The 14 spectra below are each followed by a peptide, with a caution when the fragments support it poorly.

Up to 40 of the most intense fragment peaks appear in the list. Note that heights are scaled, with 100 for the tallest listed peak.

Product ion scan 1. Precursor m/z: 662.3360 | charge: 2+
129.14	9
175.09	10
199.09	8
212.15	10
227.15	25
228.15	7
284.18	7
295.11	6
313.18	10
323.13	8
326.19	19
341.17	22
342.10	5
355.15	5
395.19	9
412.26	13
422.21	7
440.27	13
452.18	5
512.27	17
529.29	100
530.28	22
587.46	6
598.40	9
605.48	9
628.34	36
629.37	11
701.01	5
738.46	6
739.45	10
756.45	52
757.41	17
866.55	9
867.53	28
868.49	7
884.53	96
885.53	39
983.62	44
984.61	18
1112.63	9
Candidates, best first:
  LKVQEQELT[Phospho]R	0.95
PTMs: phosphorylation on T9
Annotation:
* 175.09 = y1
* 313.18 = a3
* 323.13 = b3-H2O
* 341.17 = b3
* 598.40 = b5 or y4
* 628.34 = y5-H3PO4
* 629.37 = y5-H3PO4 13C
* 983.62 = y7
* 1112.63 = y9-H3PO4

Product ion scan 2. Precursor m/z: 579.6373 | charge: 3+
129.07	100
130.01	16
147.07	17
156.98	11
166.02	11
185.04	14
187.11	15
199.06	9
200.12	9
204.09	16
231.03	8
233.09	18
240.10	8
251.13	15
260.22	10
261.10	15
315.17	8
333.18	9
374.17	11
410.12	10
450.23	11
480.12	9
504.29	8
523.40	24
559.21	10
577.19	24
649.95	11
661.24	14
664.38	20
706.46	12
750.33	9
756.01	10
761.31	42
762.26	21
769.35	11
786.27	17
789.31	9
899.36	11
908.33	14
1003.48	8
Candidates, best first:
  KVLS[Phospho]PTAAKPSPFEGK	0.90
  KVLSPT[Phospho]AAKPSPFEGK	0.05
Too few site-determining ions to place the modification firmly.
PTMs: phosphorylation on S4
Annotation, taking the likeliest candidate:
* 129.07 = y1-H2O
* 147.07 = y1
* 187.11 = y2-NH3
* 200.12 = a2
* 204.09 = y2
* 315.17 = y3-H2O
* 333.18 = y3
* 410.12 = b4-H3PO4
* 480.12 = y4
* 559.21 = y5-H2O
* 577.19 = y5
* 649.95 = y13-H3PO4^2+
* 664.38 = y6
* 706.46 = b6 or y14-H3PO4^2+
* 750.33 = b8-H3PO4
* 761.31 = y7
* 762.26 = y7 13C

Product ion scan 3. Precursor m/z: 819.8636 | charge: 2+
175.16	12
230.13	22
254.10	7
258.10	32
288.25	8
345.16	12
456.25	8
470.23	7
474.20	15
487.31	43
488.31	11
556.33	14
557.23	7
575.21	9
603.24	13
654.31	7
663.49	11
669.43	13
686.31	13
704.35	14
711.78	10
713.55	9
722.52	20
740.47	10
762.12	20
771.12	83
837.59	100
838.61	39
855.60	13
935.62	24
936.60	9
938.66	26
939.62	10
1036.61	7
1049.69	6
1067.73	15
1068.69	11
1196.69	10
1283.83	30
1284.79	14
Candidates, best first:
  PC[Carbamidomethyl]SEETPAIS[Phospho]PSKR	0.98
PTMs: carbamidomethylation on C2 and phosphorylation on S10
Annotation:
* 175.16 = y1
* 230.13 = a2
* 258.10 = b2
* 345.16 = b3
* 456.25 = b4-H2O
* 470.23 = y4-NH3
* 474.20 = b4
* 487.31 = y4
* 488.31 = y4 13C
* 556.33 = y5-H3PO4
* 575.21 = a5
* 603.24 = b5
* 654.31 = y5
* 669.43 = y6-H3PO4
* 686.31 = b6-H2O
* 704.35 = b6
* 722.52 = y13-H3PO4^2+
* 740.47 = y7-H3PO4
* 771.12 = p-H3PO4^2+
* 837.59 = y8-H3PO4
* 838.61 = y8-H3PO4 13C
* 935.62 = y8
* 936.60 = y8 13C
* 938.66 = y9-H3PO4
* 939.62 = y9-H3PO4 13C
* 1036.61 = y9
* 1067.73 = y10-H3PO4
* 1068.69 = y10-H3PO4 13C
* 1196.69 = y11-H3PO4
* 1283.83 = y12-H3PO4
* 1284.79 = y12-H3PO4 13C

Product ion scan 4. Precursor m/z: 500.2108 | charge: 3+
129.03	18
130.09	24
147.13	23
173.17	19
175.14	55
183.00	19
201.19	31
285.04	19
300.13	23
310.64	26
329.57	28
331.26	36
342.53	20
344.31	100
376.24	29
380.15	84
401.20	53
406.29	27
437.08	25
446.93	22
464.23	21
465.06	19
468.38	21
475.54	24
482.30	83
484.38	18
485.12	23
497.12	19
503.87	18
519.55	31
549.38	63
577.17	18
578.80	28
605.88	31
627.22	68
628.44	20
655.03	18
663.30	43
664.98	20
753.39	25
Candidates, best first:
  KEYVS[Phospho]N[Deamidated]ES[Phospho]ILR	0.35
  SSNDYTSQM[Oxidation]YSAK at M+1	0.05
Annotation, taking the likeliest candidate:
* 175.14 = y1
* 201.19 = y3^2+
* 300.13 = y5-H3PO4^2+
* 344.31 = b5^2+
* 401.20 = y3

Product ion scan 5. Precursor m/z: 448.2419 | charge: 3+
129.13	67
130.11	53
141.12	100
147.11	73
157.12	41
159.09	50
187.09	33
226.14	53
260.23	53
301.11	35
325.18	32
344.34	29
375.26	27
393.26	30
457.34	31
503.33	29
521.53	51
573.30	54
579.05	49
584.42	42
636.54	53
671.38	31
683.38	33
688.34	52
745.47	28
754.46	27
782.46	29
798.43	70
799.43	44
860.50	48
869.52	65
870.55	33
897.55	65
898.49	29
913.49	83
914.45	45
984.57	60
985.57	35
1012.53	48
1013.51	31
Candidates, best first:
  FLALRVTS[Phospho]DIK	0.50
  FLALRVT[Phospho]SDIK	0.45
Too few site-determining ions to place the modification firmly.
Annotation, taking the likeliest candidate:
* 129.13 = y1-H2O
* 147.11 = y1
* 260.23 = y2
* 301.11 = b5^2+
* 375.26 = y3

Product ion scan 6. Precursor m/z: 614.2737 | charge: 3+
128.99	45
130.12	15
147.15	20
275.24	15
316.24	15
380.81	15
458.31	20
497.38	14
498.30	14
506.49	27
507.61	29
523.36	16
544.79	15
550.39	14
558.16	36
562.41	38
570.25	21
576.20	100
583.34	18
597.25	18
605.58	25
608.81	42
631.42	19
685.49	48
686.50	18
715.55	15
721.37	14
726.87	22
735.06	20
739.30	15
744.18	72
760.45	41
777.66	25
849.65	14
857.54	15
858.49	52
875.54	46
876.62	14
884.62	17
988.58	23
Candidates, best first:
  QKGS[Phospho]EENLDEAREQK	0.99
PTMs: phosphorylation on S4
Annotation:
* 147.15 = y1
* 275.24 = y2
* 316.24 = y5^2+
* 380.81 = y6^2+
* 631.42 = y5
* 715.55 = y12-H3PO4^2+
* 721.37 = b6-H2O
* 735.06 = b13-H3PO4^2+
* 739.30 = b6
* 744.18 = y13-H3PO4^2+
* 760.45 = y6
* 858.49 = y7-NH3
* 875.54 = y7
* 876.62 = y7 13C
* 988.58 = y8

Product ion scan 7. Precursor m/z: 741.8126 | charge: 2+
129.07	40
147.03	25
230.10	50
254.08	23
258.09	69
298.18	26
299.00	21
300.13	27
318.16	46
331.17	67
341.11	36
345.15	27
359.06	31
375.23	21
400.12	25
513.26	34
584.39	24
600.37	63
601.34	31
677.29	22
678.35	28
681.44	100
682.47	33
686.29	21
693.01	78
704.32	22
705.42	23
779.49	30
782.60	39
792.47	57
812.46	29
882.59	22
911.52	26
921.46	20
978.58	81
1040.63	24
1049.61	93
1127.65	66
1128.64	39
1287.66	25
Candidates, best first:
  PC[Carbamidomethyl]SEETPAIS[Phospho]PSK	0.98
PTMs: carbamidomethylation on C2 and phosphorylation on S10
Annotation:
* 129.07 = y1-H2O
* 147.03 = y1
* 230.10 = a2
* 258.09 = b2
* 331.17 = y3
* 345.15 = b3
* 400.12 = y4-H3PO4
* 513.26 = y5-H3PO4
* 584.39 = y6-H3PO4
* 681.44 = y7-H3PO4
* 686.29 = b6-H2O
* 693.01 = p-H3PO4^2+
* 704.32 = b6
* 779.49 = y7
* 782.60 = y8-H3PO4
* 911.52 = y9-H3PO4
* 1040.63 = y10-H3PO4
* 1127.65 = y11-H3PO4
* 1128.64 = y11-H3PO4 13C
* 1287.66 = y12-H3PO4

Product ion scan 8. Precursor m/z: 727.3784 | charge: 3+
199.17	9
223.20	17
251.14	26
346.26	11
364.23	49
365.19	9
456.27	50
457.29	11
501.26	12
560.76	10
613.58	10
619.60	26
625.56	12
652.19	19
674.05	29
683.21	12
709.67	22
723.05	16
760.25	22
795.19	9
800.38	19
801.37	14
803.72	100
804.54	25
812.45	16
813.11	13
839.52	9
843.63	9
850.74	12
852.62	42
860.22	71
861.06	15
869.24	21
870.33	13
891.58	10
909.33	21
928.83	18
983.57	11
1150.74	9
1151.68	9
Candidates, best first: unknown

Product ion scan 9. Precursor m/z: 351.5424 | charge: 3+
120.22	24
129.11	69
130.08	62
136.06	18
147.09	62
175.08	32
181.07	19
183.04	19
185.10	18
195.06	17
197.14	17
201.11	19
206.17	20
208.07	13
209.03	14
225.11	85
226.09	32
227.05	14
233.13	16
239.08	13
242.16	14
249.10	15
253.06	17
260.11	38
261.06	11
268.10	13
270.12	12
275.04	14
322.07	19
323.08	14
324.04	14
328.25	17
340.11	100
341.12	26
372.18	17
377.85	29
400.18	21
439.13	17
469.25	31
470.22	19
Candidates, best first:
  KET[Phospho]KLLLK	0.85
  IFEPPPPKK	0.05
PTMs: phosphorylation on T3
Annotation, taking the likeliest candidate:
* 129.11 = y1-H2O
* 147.09 = y1
* 260.11 = y2
* 439.13 = b3

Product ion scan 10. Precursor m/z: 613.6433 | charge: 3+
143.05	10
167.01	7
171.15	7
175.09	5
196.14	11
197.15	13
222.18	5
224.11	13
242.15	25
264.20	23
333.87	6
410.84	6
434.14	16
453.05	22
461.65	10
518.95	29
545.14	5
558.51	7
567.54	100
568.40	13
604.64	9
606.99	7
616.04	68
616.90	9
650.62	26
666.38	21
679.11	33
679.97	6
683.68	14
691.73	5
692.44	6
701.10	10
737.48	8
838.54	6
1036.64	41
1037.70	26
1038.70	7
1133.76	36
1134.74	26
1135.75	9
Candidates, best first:
  AAVVTS[Phospho]PPPTTAPHKER	0.95
PTMs: phosphorylation on S6
Annotation:
* 143.05 = b2
* 171.15 = b4^2+
* 175.09 = y1
* 224.11 = b3-H2O
* 242.15 = b3
* 333.87 = y5^2+
* 518.95 = y9^2+
* 558.51 = y10-H2O^2+
* 567.54 = y10^2+
* 616.04 = y11^2+
* 650.62 = y12-H3PO4^2+
* 666.38 = y5
* 701.10 = y13-H3PO4^2+
* 737.48 = y6
* 838.54 = y7
* 1036.64 = y9
* 1037.70 = y9 13C
* 1133.76 = y10
* 1134.74 = y10 13C

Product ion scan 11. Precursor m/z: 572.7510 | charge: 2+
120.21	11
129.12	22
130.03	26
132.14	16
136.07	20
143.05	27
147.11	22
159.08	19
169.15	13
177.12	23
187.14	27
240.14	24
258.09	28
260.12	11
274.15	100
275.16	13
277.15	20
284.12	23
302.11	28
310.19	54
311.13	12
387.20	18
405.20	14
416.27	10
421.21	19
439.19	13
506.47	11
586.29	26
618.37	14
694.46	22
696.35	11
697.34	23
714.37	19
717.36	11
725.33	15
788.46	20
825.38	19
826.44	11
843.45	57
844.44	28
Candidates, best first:
  DWEQFEYK	0.90
PTMs: none
Annotation:
* 120.21 = imm. F
* 129.12 = y1-H2O
* 136.07 = imm. Y
* 147.11 = y1
* 159.08 = imm. W
* 274.15 = a2
* 284.12 = b2-H2O
* 302.11 = b2
* 310.19 = y2
* 421.21 = y3-H2O
* 439.19 = y3
* 586.29 = y4
* 696.35 = y5-H2O
* 697.34 = y5-NH3
* 714.37 = y5
* 825.38 = y6-H2O
* 826.44 = y6-H2O 13C
* 843.45 = y6
* 844.44 = y6 13C

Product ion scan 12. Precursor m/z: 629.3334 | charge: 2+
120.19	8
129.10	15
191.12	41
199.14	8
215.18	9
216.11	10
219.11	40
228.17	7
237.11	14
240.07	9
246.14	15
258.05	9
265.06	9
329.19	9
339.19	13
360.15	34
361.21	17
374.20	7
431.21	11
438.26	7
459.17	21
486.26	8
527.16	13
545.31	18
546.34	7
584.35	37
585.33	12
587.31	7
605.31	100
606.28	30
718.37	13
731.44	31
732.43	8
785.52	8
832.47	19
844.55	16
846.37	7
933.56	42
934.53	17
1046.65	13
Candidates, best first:
  LLTNLYIT[Phospho]RA	0.98
PTMs: phosphorylation on T8
Annotation:
* 199.14 = a2
* 228.17 = y2-H2O
* 246.14 = y2
* 329.19 = y3-H3PO4
* 360.15 = y6-H3PO4^2+
* 605.31 = y5-H3PO4
* 606.28 = y5-H3PO4 13C
* 718.37 = b6 or y6-H3PO4
* 832.47 = y7-H3PO4
* 933.56 = y8-H3PO4
* 934.53 = y8-H3PO4 13C
* 1046.65 = y9-H3PO4

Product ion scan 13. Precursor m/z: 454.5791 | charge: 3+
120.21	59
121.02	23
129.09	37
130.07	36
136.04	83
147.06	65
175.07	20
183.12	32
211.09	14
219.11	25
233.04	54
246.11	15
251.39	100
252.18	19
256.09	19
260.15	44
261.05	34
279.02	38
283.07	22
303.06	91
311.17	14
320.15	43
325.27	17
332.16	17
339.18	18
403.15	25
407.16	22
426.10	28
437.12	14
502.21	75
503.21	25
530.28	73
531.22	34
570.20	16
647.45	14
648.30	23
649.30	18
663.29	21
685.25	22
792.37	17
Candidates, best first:
  YRPLFDYFLK	0.90
PTMs: none
Annotation:
* 120.21 = imm. F
* 129.09 = y1-H2O
* 136.04 = imm. Y
* 147.06 = y1
* 260.15 = y2
* 303.06 = b2-NH3
* 320.15 = b2
* 339.18 = b5^2+
* 407.16 = y3
* 530.28 = b4
* 531.22 = b4 13C
* 570.20 = y4
* 685.25 = y5
* 792.37 = b6

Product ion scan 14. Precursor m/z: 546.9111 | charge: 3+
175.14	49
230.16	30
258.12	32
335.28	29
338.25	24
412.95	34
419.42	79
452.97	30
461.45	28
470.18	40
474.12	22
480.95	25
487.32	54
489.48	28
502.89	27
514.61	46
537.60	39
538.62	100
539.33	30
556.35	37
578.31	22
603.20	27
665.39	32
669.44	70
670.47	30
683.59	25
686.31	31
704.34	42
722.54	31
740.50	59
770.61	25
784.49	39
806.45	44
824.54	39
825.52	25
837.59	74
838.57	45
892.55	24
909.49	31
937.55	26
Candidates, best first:
  PC[Carbamidomethyl]SEETPAIS[Phospho]PSKR	0.98
PTMs: carbamidomethylation on C2 and phosphorylation on S10
Annotation:
* 175.14 = y1
* 230.16 = a2
* 258.12 = b2
* 335.28 = y6-H3PO4^2+
* 419.42 = y8-H3PO4^2+ or y7^2+
* 461.45 = y12^3+
* 474.12 = b4
* 487.32 = y4
* 514.61 = p-H3PO4^3+
* 556.35 = y5-H3PO4
* 603.20 = b5
* 669.44 = y6-H3PO4
* 670.47 = y6-H3PO4 13C
* 686.31 = b6-H2O
* 704.34 = b6
* 722.54 = y13-H3PO4^2+

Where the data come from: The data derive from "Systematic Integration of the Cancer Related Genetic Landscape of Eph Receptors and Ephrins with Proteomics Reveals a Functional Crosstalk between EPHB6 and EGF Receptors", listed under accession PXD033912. Sample species: Homo sapiens. Tetracycline-induced Flp-In T-REx HEK293 cells, biotin 24 h, RIPA lysis, streptavidin pulldown, acid elution, SCX spin-tip trypsin digestion, StageTip C18 cleanup; nanoLC C18 90 min gradient, Orbitrap Fusion DDA, HCD, ion trap MS2. Which instrument? Orbitrap Fusion. Low-resolution MS/MS; allow 0.5 m/z on fragment masses.